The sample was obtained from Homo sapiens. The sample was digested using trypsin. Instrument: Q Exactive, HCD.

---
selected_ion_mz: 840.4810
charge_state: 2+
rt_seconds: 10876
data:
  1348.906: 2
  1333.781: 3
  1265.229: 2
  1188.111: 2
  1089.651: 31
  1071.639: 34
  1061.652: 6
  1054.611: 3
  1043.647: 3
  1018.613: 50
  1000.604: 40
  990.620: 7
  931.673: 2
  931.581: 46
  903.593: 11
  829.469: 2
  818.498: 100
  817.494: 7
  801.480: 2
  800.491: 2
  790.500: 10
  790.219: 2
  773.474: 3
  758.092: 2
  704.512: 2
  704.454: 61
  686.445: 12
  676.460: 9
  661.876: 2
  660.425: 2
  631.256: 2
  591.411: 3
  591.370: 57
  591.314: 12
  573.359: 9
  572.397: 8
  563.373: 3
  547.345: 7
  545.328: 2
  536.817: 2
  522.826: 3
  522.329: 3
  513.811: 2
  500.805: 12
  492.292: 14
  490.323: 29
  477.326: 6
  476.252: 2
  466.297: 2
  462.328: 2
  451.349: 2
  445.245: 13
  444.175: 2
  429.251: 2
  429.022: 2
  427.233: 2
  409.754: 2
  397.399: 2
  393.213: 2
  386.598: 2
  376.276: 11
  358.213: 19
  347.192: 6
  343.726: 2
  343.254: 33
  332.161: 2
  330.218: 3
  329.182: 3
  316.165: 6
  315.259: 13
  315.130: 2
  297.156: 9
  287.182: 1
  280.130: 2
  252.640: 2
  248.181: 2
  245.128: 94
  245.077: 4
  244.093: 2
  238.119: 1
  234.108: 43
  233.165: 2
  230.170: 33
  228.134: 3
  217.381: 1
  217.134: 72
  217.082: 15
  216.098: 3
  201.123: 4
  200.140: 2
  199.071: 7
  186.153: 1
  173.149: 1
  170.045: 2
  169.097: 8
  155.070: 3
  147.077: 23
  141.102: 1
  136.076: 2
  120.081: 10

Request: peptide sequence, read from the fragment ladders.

A neutral mass of 1678.947 Da follows from the precursor at m/z 840.4810 with charge 2+.

y series read C-terminus first; origin at water plus a proton (19.018):
y1 147.077: +128.059 = Q
y2 234.108: +87.031 = S
y3 347.192: +113.084 = L/I
y5 591.314: +244.122 = a gap that could be F + P, or L/I + M
Difference between MH+ and the last y ion: 1088.64 = an unread stretch

b series (read from the N-terminus; start 1.007, a proton):
b1 343.254: +342.247 = L/I with the terminal +229.16
b2 490.323: +147.069 = F
b3 591.370: +101.047 = T
b4 704.454: +113.084 = L/I
b5 818.498: +114.044 = N
b6 931.581: +113.083 = L/I
b7 1018.613: +87.032 = S
b8 1089.651: +71.038 = A
b10 1333.781: +244.130 = a gap that could be F + P, or L/I + M
Last b ion to whole peptide (MH+, less water): 328.16 = an unread stretch

So far the sequence reads [TMT6plex]-LFTLNLSA<gap 244.130>LSQ, with masses in place of the unread parts. L is written for L/I.

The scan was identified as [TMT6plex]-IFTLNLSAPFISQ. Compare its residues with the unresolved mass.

- PF: calculated 244.121, observed 244.130
The whole peptide comes to 1678.950 Da, against 1678.947 measured.

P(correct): 99%
Annotated peaks: y1 at 147.08; y2 at 234.11; y3 at 347.19; y5 at 591.31; b1 at 343.25; b2 at 490.32; b3 at 591.37; b4 at 704.45; b5 at 818.50; b6 at 931.58; b7 at 1018.61; b8 at 1089.65; b10 at 1333.78; y2-H2O at 216.10; y2-NH3 at 217.08; y3-H2O at 329.18; y4-H2O at 476.25; b3-H2O at 573.36; b4-H2O at 686.45; b5-H2O at 800.49; b7-H2O at 1000.60; b8-H2O at 1071.64; a1 at 315.26; a2 at 462.33; a3 at 563.37; a4 at 676.46; a5 at 790.50; a7 at 990.62; a8 at 1061.65; internal AP-CO at 141.10; internal AP at 169.10; internal LN-CO at 200.14; internal LS at 201.12; internal PF-CO at 217.13; internal LN at 228.13; internal PF at 245.13; internal APF at 316.17; internal PFI at 358.21; internal APFI at 429.25; internal PFIS at 445.25; immonium F at 120.08; cleaved tag at 230.17